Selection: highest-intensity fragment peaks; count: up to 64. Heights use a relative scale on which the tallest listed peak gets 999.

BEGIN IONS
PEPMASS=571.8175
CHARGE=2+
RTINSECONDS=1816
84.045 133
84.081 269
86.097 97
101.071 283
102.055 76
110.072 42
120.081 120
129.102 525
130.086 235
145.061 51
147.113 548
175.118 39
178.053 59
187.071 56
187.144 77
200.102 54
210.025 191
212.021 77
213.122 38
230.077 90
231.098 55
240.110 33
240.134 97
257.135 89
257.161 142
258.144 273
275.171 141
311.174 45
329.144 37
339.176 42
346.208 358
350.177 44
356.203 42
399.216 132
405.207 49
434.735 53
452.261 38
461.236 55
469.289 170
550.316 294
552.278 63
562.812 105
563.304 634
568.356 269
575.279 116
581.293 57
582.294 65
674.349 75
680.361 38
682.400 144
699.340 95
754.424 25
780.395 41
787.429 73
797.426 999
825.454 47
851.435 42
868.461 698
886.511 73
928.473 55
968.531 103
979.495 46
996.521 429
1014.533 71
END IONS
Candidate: [+43.0058]-GRVLVNDAQK
Confidence: highly likely, 85%
Modifications: carbamylation on the N-terminus
Calculated mass: 1141.6204 Da
Mass error: +0.1 ppm
Matched intensity: 80%
Backbone bonds with an ion: 8 of 9
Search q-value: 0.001
From protein: Transcription intermediary factor 1-beta (TRIM28, Q13263)
Position in protein: 310-319
Taxon: Homo sapiens
Stretches of unproven order: G1-R2
Interpreted peaks:
m/z 147.113: y1
m/z 275.171: y2
m/z 346.208: y3
m/z 461.236: y4
m/z 575.279: y5
m/z 674.349: y6
m/z 787.429: y7
m/z 257.135: b2
m/z 356.203: b3
m/z 469.289: b4
m/z 568.356: b5
m/z 682.400: b6
m/z 797.426: b7
m/z 399.216: b7(2+)
m/z 868.461: b8
m/z 434.735: b8(2+)
m/z 996.521: b9
m/z 129.102: y1-H2O
m/z 130.086: y1-NH3
m/z 257.161: y2-H2O
m/z 258.144: y2-NH3
m/z 240.110: b2-NH3
m/z 339.176: b3-NH3
m/z 452.261: b4-NH3
m/z 780.395: b7-NH3
m/z 851.435: b8-NH3
m/z 979.495: b9-NH3
m/z 968.531: a9
m/z 562.812: parent-H2O(2+)
m/z 563.304: parent-NH3(2+)
m/z 187.071: DA internal
m/z 200.102: AQ internal
m/z 230.077: ND internal
m/z 329.144: VND internal
m/z 84.045: Imm-Q-NH3
m/z 84.081: Imm-K-NH3
m/z 86.097: Imm-L/I
m/z 101.071: Imm-Q

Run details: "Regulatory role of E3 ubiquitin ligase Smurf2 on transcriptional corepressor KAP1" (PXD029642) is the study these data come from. Material from Homo sapiens was analysed. Recorded for this sample: strain: HEK293T; material: cells; genotype: FLAG-KAP1 overexpression. Proteolysis: trypsin. Mass spectrometer: Q Exactive. Fragmentation method: HCD.